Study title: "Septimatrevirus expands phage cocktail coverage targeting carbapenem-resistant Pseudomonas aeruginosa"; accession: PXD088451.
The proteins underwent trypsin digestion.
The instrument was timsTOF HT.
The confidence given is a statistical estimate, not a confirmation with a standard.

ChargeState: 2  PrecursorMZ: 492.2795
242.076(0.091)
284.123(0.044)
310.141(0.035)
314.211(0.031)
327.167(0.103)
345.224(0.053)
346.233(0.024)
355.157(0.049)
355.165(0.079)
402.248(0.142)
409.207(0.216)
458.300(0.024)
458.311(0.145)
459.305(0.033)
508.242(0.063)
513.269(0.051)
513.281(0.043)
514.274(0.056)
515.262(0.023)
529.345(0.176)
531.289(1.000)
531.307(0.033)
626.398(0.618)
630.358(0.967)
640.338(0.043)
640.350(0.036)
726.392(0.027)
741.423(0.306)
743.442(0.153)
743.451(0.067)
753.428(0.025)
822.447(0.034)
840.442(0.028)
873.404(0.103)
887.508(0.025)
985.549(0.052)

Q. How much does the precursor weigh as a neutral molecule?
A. 982.544 Da, the result of (m/z minus 1.00728) times 2.

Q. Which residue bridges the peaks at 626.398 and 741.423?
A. They sit 115.025 apart, and that matches aspartate (D) (residue mass 115.027).

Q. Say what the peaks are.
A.
- 284.123: internal DPA
- 345.224: y3
- 458.311: y4
- 508.242: b5-H2O
- 529.345: y5
- 626.398: y6
- 741.423: y7

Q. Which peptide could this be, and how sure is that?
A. ELDPALAVR
P(correct): 0.99

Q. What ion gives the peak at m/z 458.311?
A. The peak at m/z 458.311 is the ion y4, which here means the last 4 residues (LAVR), charge 1+.

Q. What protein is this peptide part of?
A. Uncharacterized protein (A0A6M4B9U1, Pseudomonas phage), residues 38 to 46.

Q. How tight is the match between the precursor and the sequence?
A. -0.3 ppm, based on a calculated m/z of 492.2796.

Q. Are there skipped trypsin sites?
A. Zero missed sites.